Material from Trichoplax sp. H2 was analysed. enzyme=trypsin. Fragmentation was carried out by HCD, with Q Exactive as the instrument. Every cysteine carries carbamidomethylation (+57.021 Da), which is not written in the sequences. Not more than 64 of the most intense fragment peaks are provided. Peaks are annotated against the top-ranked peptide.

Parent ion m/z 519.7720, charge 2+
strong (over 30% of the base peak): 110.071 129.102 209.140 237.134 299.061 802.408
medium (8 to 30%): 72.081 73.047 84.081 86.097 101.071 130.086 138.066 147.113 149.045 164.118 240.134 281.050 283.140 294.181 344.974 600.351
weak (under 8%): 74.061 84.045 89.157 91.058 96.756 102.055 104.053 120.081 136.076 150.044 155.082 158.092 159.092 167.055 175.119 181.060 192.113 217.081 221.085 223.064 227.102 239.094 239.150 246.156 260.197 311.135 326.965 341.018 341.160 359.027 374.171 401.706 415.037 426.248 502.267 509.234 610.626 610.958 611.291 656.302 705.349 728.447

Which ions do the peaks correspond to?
[(147.113, "y1+"), (294.181, "y2+"), (705.349, "y6+"), (802.408, "y7+"), (401.706, "y7++"), (237.134, "b2+"), (129.102, "y1-H2O+"), (130.086, "y1-NH3+"), (502.267, "y4-H2O+"), (209.140, "a2+"), (155.082, "internal PG"), (227.102, "internal PE"), (283.140, "internal PGQ"), (374.171, "internal PEF"), (509.234, "internal PGQPE"), (656.302, "internal PGQPEF"), (72.081, "imm(V)"), (84.045, "imm(E-H2O)"), (84.081, "imm(K-NH3)"), (101.071, "imm(Q)"), (102.055, "imm(E)"), (110.071, "imm(H)"), (120.081, "imm(F)")]

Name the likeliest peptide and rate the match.
HVPGQPEFK
Reliability: high

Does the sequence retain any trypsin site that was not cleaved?
No, none.

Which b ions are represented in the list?
b2.

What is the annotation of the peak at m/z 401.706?
m/z: 401.706 | Ion: y7++ | Description: the last 7 residues (PGQPEFK), charge 2+